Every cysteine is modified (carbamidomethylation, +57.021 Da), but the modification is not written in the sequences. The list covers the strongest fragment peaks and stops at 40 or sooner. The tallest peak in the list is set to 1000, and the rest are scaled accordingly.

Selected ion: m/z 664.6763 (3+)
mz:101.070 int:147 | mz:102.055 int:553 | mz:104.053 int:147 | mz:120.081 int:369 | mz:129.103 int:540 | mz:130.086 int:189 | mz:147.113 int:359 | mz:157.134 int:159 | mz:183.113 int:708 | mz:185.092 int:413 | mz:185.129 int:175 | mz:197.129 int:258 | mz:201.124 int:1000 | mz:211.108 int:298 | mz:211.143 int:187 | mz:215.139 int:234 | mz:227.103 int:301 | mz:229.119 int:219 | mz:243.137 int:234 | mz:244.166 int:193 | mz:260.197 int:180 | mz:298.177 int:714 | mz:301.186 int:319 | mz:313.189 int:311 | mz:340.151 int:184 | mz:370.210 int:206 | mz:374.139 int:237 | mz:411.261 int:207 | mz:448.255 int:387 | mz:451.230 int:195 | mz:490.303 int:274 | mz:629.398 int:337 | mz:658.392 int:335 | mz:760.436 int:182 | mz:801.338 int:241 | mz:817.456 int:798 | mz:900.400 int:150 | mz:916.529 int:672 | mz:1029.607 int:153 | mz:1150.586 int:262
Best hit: EVELENKFENMGAQLLK (prob. 90%)
Modified residues: none; Formula: C87H142N22O29S; Monoisotopic mass: 1991.0034 Da; Error: +1.9 ppm; Matched intensity: 42%; Cleavages seen: 6 of 16; Source protein: Chaperonin GroEL (groEL, S5ZQ70); Residues: 58-74; Precursor neutral mass: 1991.007 Da
Fragment annotation: 201.12 = a2, 102.06 = a1, 129.10 = y1-H2O, 120.08 = imm(F), 147.11 = y1, 629.40 = y6, 313.19 = internal-AQL, 211.11 = b2-H2O, 1150.59 = y10, 229.12 = b2, 370.21 = internal-GAQL, 130.09 = y1-NH3, 340.15 = b3-H2O, 760.44 = y7, 260.20 = y2, 101.07 = imm(Q), 104.05 = imm(M)

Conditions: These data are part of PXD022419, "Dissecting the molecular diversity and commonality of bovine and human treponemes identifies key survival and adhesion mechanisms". Sample details: organism: Treponema pedis; material: cell pellet. The digesting enzyme was trypsin. The mass spectrometer was Q Exactive.